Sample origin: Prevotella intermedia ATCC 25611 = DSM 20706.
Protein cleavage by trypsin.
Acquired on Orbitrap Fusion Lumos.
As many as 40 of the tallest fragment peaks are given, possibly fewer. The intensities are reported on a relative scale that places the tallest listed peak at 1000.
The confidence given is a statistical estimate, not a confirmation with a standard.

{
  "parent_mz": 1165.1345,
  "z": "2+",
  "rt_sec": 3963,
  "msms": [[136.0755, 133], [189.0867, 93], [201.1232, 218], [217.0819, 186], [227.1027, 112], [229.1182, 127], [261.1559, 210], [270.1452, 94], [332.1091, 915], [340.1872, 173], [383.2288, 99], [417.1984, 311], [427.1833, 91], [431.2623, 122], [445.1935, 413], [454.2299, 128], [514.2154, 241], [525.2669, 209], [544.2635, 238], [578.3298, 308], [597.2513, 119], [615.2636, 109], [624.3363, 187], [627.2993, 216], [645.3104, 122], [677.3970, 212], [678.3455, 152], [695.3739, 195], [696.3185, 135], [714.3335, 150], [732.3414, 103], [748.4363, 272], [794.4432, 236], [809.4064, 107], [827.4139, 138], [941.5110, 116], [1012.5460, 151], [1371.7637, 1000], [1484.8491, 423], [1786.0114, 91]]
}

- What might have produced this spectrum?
    SEDIVTSILPELNAVAVFAVNK	near certain

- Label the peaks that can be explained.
  261.1559: y2 +NK | 431.2623: y4 +AV | 578.3298: y5 +F | 677.3970: y6 +V | 748.4363: y7 +A | 1371.7637: y13 | 1484.8491: y14 +L | 1786.0114: y17 +TSI | 217.0819: b2 +SE | 332.1091: b3 +D | 445.1935: b4 +I | 544.2635: b5 +V | 645.3104: b6 +T | 732.3414: b7 +S | 427.1833: b4-H2O | 627.2993: b6-H2O | 714.3335: b7-H2O | 827.4139: b8-H2O | 189.0867: a2 | 417.1984: a4 | 201.1232: int VT | 227.1027: int PE | 229.1182: int DI | 340.1872: int LPE | 454.2299: int PELN | 525.2669: int PELNA | 624.3363: int PELNAV

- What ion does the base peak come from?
  The ion at m/z 1371.7637 is y13, corresponding to the last 13 residues (PELNAVAVFAVNK), charge 1+.